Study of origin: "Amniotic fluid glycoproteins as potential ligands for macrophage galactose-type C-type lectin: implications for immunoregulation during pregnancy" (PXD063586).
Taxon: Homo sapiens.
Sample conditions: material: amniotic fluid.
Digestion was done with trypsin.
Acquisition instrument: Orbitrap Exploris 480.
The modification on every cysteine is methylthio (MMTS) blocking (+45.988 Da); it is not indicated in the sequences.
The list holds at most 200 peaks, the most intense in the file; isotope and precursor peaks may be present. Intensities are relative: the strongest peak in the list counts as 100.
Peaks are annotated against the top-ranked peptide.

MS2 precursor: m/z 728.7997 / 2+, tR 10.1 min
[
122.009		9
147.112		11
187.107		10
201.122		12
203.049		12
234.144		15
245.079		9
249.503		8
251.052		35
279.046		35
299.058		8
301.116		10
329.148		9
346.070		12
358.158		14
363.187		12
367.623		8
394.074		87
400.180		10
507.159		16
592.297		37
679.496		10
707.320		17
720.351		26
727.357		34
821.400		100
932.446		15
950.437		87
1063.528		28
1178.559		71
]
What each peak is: 122.01: a1, 147.11: y1, 245.08: int(ED), 251.05: a2, 279.05: b2, 358.16: int(EDL), 363.19: y3, 394.07: b3, 507.16: b4, 592.30: y5, 720.35: y6, 821.40: y7, 950.44: y8, 1063.53: y9, 1178.56: y10
Peptide call: CEDLETQTQSEK
Confidence: high, 99%
Modified residues: only the fixed ones
Formula: C56H93N15O26S2
Precursor mass error: -0.6 ppm
Share of listed intensity explained: 75%
From protein: Podocalyxin (PODXL, O00592)
Stretches of unproven order: C1-E2, T8-Q9, S10-E11